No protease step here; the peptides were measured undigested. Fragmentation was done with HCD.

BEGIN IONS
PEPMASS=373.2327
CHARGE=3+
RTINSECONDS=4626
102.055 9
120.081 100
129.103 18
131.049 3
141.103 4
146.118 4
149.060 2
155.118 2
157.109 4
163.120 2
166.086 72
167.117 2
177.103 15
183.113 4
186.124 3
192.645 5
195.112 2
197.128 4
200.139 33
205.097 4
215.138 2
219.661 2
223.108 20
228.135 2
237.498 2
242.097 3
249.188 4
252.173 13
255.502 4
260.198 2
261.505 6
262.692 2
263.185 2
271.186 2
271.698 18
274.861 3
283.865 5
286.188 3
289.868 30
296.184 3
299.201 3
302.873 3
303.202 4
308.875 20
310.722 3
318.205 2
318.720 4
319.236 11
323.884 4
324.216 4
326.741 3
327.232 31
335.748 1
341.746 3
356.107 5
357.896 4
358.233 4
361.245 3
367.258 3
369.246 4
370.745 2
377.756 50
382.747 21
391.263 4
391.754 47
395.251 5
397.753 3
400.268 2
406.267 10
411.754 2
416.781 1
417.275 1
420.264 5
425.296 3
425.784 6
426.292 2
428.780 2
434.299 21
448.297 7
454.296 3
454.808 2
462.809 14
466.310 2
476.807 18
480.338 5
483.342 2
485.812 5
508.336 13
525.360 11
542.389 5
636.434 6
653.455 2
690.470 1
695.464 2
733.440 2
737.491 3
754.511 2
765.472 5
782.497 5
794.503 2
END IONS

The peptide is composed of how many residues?
9 residues.

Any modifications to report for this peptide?
None to report.

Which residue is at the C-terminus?
The residue is phenylalanine (F).

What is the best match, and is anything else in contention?
RRVLKELGF
Estimated confidence: high, 99%

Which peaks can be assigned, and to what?
120.081 [F immonium], 166.086 [y1], 391.754 [b6^2], 327.232 [b5^2], 382.747 [b6-H2O^2], 223.108 [y2], 476.807 [b8^2], 508.336 [b4-NH3], 525.360 [b4], 102.055 [E immonium], 448.297 [b7^2], 636.434 [b5-NH3], 395.251 [b3-NH3], 782.497 [b6], 765.472 [b6-NH3], 157.109 [b2^2], 205.097 [y2-H2O], 318.720 [b5-NH3^2], 296.184 [b2-NH3], 263.185 [b4^2], 754.511 [a6], 653.455 [b5]

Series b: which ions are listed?
b2, b4, b5, b6, b7 and b8.